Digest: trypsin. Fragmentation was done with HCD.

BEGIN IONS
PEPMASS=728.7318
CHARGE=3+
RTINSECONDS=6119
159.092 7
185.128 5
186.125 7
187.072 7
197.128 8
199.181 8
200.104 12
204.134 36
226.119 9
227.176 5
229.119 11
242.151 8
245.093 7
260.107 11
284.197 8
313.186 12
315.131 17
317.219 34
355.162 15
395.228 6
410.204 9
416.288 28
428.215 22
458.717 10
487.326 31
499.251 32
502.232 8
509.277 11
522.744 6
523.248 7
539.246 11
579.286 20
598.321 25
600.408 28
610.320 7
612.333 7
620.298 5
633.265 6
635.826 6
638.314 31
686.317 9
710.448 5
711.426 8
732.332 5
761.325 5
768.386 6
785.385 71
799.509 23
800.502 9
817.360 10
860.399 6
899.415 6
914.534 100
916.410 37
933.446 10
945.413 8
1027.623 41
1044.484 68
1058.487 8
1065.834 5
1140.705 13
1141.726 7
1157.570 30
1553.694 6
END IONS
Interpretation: VPSPQEFMQLIDAQLAVLGK (confident, 99%)
Formula: C99H162N24O29S
Monoisotopic mass: 2183.1660 Da
Precursor error: +3.5 ppm
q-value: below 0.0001
Fragment annotation: 204.134 [y2], 317.219 [y3], 416.288 [y4], 487.326 [y5], 600.408 [y6], 799.509 [y8], 914.534 [y9], 1027.623 [y10], 1140.705 [y11], 197.128 [b2], 509.277 [b5], 638.314 [b6], 785.385 [b7], 1044.484 [b9], 1157.570 [b10], 186.125 [y2-H2O], 620.298 [b6-H2O], 610.320 [a6], 185.128 [internal LA], 187.072 [internal DA], 199.181 [internal LI-CO], 200.104 [internal AQ], 226.119 [internal PQ], 227.176 [internal LI], 229.119 [internal ID], 242.151 [internal QL], 260.107 [internal MQ], 284.197 [internal LAV], 313.186 [internal AQL], 315.131 [internal DAQ], 355.162 [internal PQE], 410.204 [internal PSPQ], 428.215 [internal IDAQ], 502.232 [internal PQEF], 539.246 [internal PSPQE], 686.317 [internal PSPQEF]